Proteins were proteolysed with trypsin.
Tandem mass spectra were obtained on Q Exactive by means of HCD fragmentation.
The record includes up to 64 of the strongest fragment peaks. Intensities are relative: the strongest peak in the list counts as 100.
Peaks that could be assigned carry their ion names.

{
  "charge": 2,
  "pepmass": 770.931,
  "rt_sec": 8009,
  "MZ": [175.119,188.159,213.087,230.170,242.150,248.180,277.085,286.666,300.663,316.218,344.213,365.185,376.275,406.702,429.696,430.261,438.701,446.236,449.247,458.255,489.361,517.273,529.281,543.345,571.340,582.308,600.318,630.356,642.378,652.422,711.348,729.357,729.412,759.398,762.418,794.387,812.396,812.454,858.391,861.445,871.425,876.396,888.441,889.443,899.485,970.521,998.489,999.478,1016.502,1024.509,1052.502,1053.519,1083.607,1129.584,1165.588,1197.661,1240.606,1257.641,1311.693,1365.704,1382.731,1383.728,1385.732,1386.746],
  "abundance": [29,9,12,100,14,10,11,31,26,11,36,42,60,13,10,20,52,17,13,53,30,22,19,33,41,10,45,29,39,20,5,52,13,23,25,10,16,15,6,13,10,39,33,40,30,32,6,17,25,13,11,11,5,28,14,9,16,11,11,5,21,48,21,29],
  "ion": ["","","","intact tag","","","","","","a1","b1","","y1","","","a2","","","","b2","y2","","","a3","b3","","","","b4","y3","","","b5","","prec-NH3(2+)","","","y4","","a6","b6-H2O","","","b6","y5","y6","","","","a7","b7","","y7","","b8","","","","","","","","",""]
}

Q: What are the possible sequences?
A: [TMT6plex]-NNLASC[Carbamidomethyl]YLK[TMT6plex], 99%